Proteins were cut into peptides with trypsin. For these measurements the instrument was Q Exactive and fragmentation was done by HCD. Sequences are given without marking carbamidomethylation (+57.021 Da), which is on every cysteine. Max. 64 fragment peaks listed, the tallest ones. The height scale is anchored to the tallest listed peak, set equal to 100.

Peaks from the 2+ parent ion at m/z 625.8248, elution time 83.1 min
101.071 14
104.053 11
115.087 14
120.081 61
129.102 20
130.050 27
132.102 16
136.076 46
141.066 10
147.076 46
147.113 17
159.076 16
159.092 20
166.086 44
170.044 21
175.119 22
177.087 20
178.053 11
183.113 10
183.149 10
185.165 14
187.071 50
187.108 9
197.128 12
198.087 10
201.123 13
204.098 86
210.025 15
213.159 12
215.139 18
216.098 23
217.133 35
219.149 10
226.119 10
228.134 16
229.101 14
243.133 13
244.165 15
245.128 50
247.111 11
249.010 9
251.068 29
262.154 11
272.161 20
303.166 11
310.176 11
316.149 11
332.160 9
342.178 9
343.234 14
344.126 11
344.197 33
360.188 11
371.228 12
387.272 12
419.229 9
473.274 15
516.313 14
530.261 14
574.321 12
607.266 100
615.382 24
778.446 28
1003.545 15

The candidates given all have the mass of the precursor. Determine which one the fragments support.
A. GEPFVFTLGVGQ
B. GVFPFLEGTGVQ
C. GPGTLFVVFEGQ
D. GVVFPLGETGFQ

A

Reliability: 99%
Ion assignments:
- 147.076: y1+
- 204.098: y2+
- 303.166: y3+
- 360.188: y4+
- 473.274: y5+
- 574.321: y6+
- 187.071: b2+
- 530.261: b5+
- 130.050: y1-NH3+
- 342.178: y4-H2O+
- 159.076: a2+
- 272.161: internal TLG
- 344.197: internal PFV
- 371.228: internal TLGV
- 419.229: internal FTLG
- 101.071: immonium Q
- 120.081: immonium F